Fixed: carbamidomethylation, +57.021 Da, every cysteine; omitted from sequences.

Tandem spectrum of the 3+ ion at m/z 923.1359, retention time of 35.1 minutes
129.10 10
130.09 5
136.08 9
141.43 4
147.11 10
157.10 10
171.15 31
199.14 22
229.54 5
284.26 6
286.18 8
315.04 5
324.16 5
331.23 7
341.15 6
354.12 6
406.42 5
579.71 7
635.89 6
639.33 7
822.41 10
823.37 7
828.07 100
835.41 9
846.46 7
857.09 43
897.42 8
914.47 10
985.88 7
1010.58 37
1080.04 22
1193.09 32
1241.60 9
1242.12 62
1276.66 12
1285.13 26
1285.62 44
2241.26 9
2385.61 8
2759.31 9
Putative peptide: VVSPPEPEKEEAAKEEATKEEEAIK (good, 90%)
Modified residues: none; Chemical formula: C119H195N29O46; Calculated mass: 2766.3811 Da; Precursor error: +1.7 ppm; Protein match: Cell cycle and apoptosis regulator protein 2 (CCAR2, Q8N163); Position in protein: 567-591; Species: Homo sapiens; Order taken from the database: P5-E6, P7-E8, K9-T18, K19-E22, A23-I24
Peak identities: 828.07: y22^3+ | 857.09: y23^3+ | 1193.09: y21^2+ | 171.15: a2 | 1285.13: y23^2+ | 1080.04: y19^2+ | 199.14: b2 | 147.11: y1 | 129.10: y1-18 | 835.41: b8 | 1241.60: y22^2+ | 286.18: b3 | 846.46: y7 | 331.23: y3 | 324.16: internal PPE | 130.09: y1-17

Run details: The sample originates from Homo sapiens. The peptides result from digestion with trypsin. Peptide fragmentation: HCD.